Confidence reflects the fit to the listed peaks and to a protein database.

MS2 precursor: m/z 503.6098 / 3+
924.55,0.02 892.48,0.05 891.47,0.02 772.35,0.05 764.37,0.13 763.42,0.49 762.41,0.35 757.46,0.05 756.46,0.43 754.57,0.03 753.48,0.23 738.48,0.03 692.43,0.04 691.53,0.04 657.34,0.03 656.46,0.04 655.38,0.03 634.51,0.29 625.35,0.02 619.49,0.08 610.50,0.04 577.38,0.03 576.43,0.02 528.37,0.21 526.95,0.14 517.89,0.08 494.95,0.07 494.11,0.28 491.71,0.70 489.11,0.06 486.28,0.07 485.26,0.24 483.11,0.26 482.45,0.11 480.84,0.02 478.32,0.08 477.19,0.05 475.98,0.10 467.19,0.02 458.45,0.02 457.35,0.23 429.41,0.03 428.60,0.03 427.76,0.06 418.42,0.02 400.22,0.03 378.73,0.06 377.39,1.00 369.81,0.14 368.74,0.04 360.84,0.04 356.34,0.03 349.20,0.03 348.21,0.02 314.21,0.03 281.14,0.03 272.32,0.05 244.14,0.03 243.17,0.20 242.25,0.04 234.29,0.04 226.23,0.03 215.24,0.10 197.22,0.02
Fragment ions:
377.39 → y7(2+)
491.71 → b9(2+)
756.46 → b7
634.51 → y12(2+)
457.35 → y4
753.48 → y7
528.37 → y5
369.81 → b7-H2O(2+)
526.95 → b10(2+)
482.45 → b9-H2O(2+)
517.89 → b10-H2O(2+)
619.49 → b12(2+)
478.32 → y9(2+)
272.32 → y2
757.46 → b7 iso1
242.25 → b2
656.46 → y6
754.57 → y7 iso1
655.38 → b6
400.22 → y3
458.45 → y4 iso1
Ranking:
1. KLPSQTTPQAGQPR | 99%
Modifications: none
Molecular formula: C64H109N21O21
Monoisotopic mass: 1507.8107 Da
Intensity explained: 54%
Measured neutral mass: 1507.808 Da
Residues whose order the peaks leave open: K1-L2, P3-Q5, P13-R14

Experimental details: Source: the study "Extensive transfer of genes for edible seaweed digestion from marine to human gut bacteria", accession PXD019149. The sample material stems from Bacteroides thetaiotaomicron. Conditions of this sample: strain: 3731. Cleaved with trypsin. Which instrument? LTQ Orbitrap Classic. Fragment tolerance: 0.5 m/z.